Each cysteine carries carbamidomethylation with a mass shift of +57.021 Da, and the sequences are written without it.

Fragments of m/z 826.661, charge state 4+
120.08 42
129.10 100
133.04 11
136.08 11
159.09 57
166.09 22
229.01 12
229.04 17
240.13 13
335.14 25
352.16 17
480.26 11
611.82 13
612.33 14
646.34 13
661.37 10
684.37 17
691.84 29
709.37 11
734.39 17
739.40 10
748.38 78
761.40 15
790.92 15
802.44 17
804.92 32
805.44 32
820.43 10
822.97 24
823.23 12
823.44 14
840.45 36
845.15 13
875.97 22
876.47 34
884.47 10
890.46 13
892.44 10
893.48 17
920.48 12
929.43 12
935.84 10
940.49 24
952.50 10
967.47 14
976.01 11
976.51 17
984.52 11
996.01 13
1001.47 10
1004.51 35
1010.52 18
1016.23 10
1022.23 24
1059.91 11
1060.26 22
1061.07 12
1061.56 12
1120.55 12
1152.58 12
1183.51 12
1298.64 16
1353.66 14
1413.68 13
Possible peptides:
#1 KVDKHPDSTTLCLIAAEAGLSEEETQKWF (confidence 99%)
Modified residues: only the fixed ones; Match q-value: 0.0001; Protein: Homeodomain-only protein (HOPX, Q9BPY8); Species: Homo sapiens; Measured neutral mass: 3302.615 Da
Fragment matches:
| m/z | ion |
|---|---|
| 166.09 | y1 |
| 352.16 | y2 |
| 480.26 | y3 |
| 709.37 | y5 |
| 967.47 | y7 |
| 1183.51 | y9 |
| 1353.66 | y11 |
| 820.43 | b7 |
| 611.82 | b11^2 |
| 691.84 | b12^2 |
| 748.38 | b13^2 |
| 804.92 | b14^2 |
| 840.45 | b15^2 |
| 875.97 | b16^2 |
| 940.49 | b17^2 |
| 976.01 | b18^2 |
| 1004.51 | b19^2 |
| 1061.07 | b20^2 |
| 996.01 | b19-NH3^2 |
| 120.08 | F immonium |
| 133.04 | C(cam) immonium |
| 159.09 | W immonium |
| 612.33 | b11^2 13C |
| 876.47 | b16^2 13C |
| 976.51 | b18^2 13C |

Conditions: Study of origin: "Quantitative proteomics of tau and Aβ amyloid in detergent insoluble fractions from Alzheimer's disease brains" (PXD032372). The sample originates from Homo sapiens. Conditions of this sample: material: frontal cortex; clinical group: Alzheimer's disease. Digestion protease: Lys-N. Instrument = Orbitrap Eclipse; fragmentation = HCD.